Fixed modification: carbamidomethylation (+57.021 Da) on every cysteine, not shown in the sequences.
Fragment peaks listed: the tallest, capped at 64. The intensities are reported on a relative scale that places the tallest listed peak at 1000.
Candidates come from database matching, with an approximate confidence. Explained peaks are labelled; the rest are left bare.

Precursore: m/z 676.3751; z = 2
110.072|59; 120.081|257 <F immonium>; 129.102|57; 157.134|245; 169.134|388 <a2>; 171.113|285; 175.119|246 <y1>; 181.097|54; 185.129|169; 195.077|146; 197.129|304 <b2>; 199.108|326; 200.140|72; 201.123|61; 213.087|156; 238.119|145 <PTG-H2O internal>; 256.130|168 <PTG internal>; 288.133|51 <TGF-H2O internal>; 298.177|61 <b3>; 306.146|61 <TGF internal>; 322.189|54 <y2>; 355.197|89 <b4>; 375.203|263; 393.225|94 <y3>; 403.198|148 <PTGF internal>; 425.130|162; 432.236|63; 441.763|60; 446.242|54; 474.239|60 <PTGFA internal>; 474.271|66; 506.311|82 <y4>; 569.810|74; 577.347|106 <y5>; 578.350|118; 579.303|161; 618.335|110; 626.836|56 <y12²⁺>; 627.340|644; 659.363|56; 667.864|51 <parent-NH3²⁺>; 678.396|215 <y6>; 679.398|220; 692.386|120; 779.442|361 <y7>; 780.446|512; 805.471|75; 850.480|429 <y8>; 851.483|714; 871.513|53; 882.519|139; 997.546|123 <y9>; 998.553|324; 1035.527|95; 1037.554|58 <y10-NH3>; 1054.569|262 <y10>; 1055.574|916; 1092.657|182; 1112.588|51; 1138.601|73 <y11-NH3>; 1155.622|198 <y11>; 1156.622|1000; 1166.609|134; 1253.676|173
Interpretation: VPTGFATTALAFR (0.99)
Chemical formula: C63H98N16O17 | Precursor error: +4.5 ppm | Matched intensity: 34% | Backbone bonds with an ion: 12 of 12 | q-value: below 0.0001 | Observed mass: 1350.736 Da

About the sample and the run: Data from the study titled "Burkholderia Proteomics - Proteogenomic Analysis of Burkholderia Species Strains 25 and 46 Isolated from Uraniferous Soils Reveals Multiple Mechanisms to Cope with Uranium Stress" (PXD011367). The sample was obtained from Burkholderia sp. H5.7(2011). Recorded for this sample: strain: SRS-46; genome: SAMN08567954; material: cells; treatment: untreated (no uranium); dose: 0 µM uranium; time: 1 day; medium: 4 M medium with 0.04% yeast extract. The digest was prepared with trypsin. The experiment used Q Exactive as its mass spectrometer.